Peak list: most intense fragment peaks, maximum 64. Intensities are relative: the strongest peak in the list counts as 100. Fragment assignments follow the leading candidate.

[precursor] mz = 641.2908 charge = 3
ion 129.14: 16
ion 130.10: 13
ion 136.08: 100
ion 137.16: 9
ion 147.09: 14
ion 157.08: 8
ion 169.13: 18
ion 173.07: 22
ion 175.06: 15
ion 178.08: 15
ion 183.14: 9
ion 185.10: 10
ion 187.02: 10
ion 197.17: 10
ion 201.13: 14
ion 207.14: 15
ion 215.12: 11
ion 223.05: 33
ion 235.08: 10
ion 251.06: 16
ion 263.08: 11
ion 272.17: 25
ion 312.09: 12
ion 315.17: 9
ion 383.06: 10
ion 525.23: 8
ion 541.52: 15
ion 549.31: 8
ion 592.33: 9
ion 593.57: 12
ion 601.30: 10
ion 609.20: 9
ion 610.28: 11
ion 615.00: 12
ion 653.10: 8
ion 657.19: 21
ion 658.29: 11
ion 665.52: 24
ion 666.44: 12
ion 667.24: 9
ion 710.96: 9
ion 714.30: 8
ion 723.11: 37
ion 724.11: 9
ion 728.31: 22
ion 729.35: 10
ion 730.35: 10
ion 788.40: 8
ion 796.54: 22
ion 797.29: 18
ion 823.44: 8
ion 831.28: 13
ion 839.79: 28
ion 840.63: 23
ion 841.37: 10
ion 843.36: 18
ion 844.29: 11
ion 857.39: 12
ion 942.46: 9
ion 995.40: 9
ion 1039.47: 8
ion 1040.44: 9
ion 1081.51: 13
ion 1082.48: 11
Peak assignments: 147.09 y1, 857.39 y7, 1081.51 y9, 541.52 y9++, 615.00 y10++, 665.52 y11++, 723.11 y12++, 796.54 y13++, 839.79 y14++, 841.37 b6, 129.14 y1-H2O, 1082.48 y9 M+1
Call: Y[Phospho]SFDTFSHQRPCLLK
Probability: 75%
Other candidates: YS[Phospho]FDTFSHQRPCLLK 20%
From protein: Aldehyde dehydrogenase family 3 member A2 (Aldh3a2, P30839); Protein positions: 414-428; Species: Rattus norvegicus; Precursor neutral mass: 1920.851 Da

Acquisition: The sample originates from Rattus norvegicus. Conditions of this sample: strain: Sprague Dawley; material: ventral tegmental area tissue; extract: RIPA lysate, SDS-PAGE in-gel trypsin digest. Acquisition was done on Orbitrap Fusion Lumos. The fragment scans are low resolution (about ±0.5 m/z).